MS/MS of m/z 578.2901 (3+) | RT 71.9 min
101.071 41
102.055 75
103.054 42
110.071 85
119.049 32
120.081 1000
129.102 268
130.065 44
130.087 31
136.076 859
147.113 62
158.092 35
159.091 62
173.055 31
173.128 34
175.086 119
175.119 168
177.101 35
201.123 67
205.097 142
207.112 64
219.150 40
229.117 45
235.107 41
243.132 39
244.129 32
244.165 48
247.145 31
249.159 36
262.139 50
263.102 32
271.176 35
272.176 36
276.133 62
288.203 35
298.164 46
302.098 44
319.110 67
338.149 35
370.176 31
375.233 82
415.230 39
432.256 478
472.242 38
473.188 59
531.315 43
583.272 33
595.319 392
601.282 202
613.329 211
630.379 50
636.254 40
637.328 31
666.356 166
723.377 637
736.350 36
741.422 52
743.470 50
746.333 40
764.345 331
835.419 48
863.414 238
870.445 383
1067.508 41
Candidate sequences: {"KN(deam)DLEYVFGAYGSLR": 0.99}
Mods: deamidation on N2
Formula: C79H117N19O25
Calculated mass: 1731.8468 Da
Precursor error: +1.0 ppm
Intensity explained: 79%
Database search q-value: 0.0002
Protein: Serine/arginine-rich splicing factor x16 (x16, Q9V3V0)
Protein positions: 21-35
Precursor neutral mass: 1731.848 Da
Marked peaks: 102.06 [imm(E)], 120.08 [imm(F)], 136.08 [imm(Y)], 158.09 [y1-NH3], 173.13 [int(SL-CO)], 175.12 [y1], 177.10 [int(FG-CO)], 201.12 [int(SL)], 205.10 [int(FG)], 207.11 [int(AY-CO)], 219.15 [int(VF-CO)], 229.12 [int(DL)], 235.11 [int(AY)], 243.13 [int(LE)], 244.13 [b2], 247.15 [int(VF)], 271.18 [y2-NH3], 276.13 [int(FGA)], 288.20 [y2], 298.16 [y5++], 375.23 [y3], 415.23 [y4-NH3], 432.26 [y4], 472.24 [b4], 473.19 [int(N(deam)DLE)], 583.27 [b5-H2O], 595.32 [y5], 601.28 [b5], 666.36 [y6], 723.38 [y7], 736.35 [a6], 746.33 [b6-H2O], 764.35 [b6], 835.42 [a7], 863.41 [b7], 870.45 [y8], 1067.51 [b9]

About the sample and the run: Organism of origin: Drosophila melanogaster. Protease for the digest: trypsin. For these measurements the instrument was Q Exactive and fragmentation was done by HCD.